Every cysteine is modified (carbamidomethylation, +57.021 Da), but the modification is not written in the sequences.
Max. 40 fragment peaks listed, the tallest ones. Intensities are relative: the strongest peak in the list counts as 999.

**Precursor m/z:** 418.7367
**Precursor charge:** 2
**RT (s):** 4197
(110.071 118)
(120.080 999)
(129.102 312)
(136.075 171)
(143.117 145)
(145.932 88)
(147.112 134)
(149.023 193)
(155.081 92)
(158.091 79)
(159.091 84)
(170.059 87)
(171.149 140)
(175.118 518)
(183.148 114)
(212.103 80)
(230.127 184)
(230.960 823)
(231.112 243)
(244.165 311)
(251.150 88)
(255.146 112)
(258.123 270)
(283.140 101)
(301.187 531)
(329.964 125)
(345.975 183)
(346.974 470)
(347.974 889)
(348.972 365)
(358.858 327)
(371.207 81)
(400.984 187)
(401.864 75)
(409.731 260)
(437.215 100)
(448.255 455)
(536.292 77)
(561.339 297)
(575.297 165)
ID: QFIFGPK (confidence 0.99)
Mods: none; Formula: C42H61N9O9; Calculated mass: 835.4592 Da; Error: -0.5 ppm; Explained intensity: 39%; Bond coverage: 5 of 6; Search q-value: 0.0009
Peak labels: {"Imm-F": 120.080, "y1-18": 129.102, "y1": 147.112, "y2": 244.165, "b2-18": 258.123, "y3": 301.187, "b3-18": 371.207, "prec-18^2+": 409.731, "y4": 448.255, "b4": 536.292, "y5": 561.339, "b5-18": 575.297}

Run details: Origin (species): Arabidopsis thaliana. Sample conditions: genotype: PRR9:PRR9-GFP transgenic; material: seedlings; treatment: blue light 40 µmol m-2 s-1; time: 5 h blue light from ZT0 (ZT5); medium: MS medium with 3% sucrose; extract: GFP-Trap immunoprecipitation of PRR9-GFP, on-bead trypsin digest. Protein digestion was performed with trypsin. Tandem mass spectra were obtained on Orbitrap Fusion Lumos by means of HCD fragmentation.